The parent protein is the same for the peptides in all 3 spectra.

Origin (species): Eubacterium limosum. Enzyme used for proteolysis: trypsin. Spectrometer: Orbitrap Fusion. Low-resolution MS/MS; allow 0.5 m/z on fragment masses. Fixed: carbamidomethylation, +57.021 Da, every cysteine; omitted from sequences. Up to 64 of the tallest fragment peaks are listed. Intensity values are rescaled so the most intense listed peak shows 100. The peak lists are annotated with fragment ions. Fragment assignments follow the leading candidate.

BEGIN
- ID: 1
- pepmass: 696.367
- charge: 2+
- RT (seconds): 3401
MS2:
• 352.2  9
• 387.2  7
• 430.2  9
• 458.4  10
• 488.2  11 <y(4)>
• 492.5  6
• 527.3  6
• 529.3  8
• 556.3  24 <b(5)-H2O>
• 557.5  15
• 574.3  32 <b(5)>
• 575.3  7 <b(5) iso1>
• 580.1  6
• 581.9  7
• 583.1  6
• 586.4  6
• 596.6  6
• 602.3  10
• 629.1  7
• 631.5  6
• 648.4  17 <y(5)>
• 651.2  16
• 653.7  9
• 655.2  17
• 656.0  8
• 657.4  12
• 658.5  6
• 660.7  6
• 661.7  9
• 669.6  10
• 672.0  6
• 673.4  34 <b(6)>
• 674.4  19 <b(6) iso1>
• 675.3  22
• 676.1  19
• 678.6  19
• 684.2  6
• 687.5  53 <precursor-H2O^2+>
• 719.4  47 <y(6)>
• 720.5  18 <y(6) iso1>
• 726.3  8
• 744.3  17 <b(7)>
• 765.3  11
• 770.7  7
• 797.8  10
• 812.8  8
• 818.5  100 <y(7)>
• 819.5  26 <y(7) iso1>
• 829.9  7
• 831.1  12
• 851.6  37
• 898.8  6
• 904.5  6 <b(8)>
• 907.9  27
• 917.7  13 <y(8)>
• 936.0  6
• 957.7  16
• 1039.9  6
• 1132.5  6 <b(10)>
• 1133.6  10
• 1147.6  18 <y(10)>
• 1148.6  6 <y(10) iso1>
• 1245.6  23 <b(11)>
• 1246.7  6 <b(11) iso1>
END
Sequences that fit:
1. LMETVVACDIIK, 99%

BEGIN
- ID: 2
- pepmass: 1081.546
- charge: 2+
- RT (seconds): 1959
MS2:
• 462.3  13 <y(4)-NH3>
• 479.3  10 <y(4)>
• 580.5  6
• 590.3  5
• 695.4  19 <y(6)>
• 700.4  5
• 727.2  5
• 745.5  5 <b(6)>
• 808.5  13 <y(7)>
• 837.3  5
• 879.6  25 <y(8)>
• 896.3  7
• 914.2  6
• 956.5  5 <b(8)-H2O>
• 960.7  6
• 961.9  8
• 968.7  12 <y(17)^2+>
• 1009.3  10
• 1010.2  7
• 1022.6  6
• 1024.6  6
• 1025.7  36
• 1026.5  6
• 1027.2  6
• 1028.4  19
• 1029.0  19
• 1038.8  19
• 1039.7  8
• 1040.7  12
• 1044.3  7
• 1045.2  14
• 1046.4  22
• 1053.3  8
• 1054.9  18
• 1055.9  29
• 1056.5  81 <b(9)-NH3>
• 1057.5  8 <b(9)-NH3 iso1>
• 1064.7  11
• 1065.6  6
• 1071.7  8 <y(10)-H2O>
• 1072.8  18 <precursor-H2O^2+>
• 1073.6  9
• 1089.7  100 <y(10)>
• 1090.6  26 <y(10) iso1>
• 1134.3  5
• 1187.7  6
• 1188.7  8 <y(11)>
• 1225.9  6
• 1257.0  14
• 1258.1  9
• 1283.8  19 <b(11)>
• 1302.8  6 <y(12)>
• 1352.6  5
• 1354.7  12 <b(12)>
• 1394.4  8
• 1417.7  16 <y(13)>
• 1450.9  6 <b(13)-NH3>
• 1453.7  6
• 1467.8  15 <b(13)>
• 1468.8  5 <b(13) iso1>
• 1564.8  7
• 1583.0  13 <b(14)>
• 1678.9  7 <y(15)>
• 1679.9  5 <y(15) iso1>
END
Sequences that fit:
1. LLQENFDNVPLALDTANM(ox)K, 99%

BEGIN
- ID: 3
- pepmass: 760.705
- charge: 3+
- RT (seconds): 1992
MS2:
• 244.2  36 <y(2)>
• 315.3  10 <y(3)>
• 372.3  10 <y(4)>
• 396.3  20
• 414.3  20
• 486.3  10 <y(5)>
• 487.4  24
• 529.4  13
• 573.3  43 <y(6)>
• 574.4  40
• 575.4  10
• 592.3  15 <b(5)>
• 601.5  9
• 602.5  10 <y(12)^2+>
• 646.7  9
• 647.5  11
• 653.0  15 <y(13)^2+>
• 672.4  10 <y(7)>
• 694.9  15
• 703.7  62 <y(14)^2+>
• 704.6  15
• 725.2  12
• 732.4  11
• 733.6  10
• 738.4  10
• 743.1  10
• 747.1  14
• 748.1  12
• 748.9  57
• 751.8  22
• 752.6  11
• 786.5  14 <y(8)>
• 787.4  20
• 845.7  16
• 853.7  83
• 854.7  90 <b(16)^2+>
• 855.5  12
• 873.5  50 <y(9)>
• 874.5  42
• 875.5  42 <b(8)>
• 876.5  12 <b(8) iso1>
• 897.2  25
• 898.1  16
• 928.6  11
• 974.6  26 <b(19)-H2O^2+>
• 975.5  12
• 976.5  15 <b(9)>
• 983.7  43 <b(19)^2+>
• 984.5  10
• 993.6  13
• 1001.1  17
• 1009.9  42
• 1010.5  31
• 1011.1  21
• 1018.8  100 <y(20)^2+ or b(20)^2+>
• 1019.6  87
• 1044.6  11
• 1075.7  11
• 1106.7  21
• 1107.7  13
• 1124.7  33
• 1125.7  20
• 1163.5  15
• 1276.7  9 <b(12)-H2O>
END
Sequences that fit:
1. MITDMGLLTTCGLSNVSNGAPK, 99%

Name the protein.
Carbon monoxide dehydrogenase (acsE, A0A0U3EME7).

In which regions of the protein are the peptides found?
LLQENFDNVPLALDTANMK (66-84), MITDMGLLTTCGLSNVSNGAPK (186-207), LMETVVACDIIK (238-249).

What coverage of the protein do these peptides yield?
They cover 53 of 261 residues (20%).